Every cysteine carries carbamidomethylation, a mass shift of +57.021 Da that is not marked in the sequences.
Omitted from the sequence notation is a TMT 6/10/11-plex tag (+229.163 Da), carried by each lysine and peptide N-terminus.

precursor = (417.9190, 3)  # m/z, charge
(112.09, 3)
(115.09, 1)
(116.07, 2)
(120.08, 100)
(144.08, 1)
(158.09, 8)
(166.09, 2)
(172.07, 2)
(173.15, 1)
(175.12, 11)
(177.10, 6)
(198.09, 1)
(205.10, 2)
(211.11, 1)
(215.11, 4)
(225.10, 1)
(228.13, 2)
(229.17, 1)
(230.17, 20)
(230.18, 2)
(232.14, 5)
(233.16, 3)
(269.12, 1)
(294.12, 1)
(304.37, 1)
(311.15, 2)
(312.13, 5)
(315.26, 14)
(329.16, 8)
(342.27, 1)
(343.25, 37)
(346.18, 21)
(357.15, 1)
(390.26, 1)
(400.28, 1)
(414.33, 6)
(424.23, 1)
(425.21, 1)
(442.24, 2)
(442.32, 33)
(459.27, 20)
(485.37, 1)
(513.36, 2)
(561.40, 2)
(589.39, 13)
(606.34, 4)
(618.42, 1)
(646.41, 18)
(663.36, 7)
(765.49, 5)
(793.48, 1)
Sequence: LVFGFLNGR
How sure: 99%
Calculated mass: 1250.7338 Da | Mass error: +1.1 ppm | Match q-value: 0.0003 | Source protein: Purine nucleoside phosphorylase (PNP, P00491) | Protein positions: 68-76 | Species: Homo sapiens | Observed mass: 1250.735 Da | Order not shown by the fragments: none
Labelled peaks: 120.08 -> F immonium, 343.25 -> b1, 442.32 -> b2, 346.18 -> y3, 459.27 -> y4, 230.17 -> whole tag, 646.41 -> b4, 315.26 -> a1, 589.39 -> b3, 175.12 -> y1, 329.16 -> y3-17, 158.09 -> y1-17, 663.36 -> y6, 177.10 -> FG-28 internal, 414.33 -> a2, 232.14 -> y2, 765.49 -> a5, 606.34 -> y5, 215.11 -> y2-17, 112.09 -> R-17 immonium, 561.40 -> a3, 228.13 -> LN internal, 442.24 -> y4-17, 205.10 -> FG internal, 172.07 -> NG internal, 618.42 -> a4, 144.08 -> NG-28 internal, 793.48 -> b5

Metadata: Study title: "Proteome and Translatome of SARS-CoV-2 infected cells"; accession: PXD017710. Sampled organism(s): Homo sapiens. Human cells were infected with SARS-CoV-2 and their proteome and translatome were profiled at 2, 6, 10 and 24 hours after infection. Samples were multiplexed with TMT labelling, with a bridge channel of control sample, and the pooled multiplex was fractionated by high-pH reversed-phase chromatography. Sample conditions: run type: fraction series; material: cells; fraction: 8. Enzyme used for proteolysis: trypsin. Peptides were fragmented with HCD and the spectra were recorded on Q Exactive HF.